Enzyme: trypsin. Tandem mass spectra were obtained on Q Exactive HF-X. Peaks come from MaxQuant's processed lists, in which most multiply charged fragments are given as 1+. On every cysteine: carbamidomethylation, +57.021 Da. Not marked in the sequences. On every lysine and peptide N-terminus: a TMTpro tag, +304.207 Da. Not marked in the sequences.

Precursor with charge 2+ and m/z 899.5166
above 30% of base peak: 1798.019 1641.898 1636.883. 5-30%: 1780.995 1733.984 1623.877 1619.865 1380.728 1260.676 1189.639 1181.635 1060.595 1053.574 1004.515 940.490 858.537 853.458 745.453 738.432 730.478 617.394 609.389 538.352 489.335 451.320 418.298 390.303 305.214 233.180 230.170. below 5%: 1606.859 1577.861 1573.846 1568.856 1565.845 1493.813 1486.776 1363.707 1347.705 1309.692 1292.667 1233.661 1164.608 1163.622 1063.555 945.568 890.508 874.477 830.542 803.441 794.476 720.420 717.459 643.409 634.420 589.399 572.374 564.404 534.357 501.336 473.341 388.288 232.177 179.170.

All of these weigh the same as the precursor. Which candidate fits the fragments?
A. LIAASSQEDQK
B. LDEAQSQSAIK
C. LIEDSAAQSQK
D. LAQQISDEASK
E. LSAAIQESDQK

Option D.

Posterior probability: 0.99
Peak identities:
  305.214 tag ion
  390.303 a1
  418.298 b1
  451.320 y1
  489.335 b2
  538.352 y2
  589.399 a3
  609.389 y3
  617.394 b3
  717.459 a4
  720.420 y4-H2O
  738.432 y4
  745.453 b4
  830.542 a5
  853.458 y5
  858.537 b5
  890.508 p-H2O^2+
  940.490 y6
  945.568 b6
  1053.574 y7
  1060.595 b7
  1163.622 y8-H2O
  1164.608 y8-NH3
  1181.635 y8
  1189.639 b8
  1260.676 b9
  1292.667 y9-NH3
  1309.692 y9
  1347.705 b10
  1363.707 y10-NH3
  1380.728 y10
  1798.019 p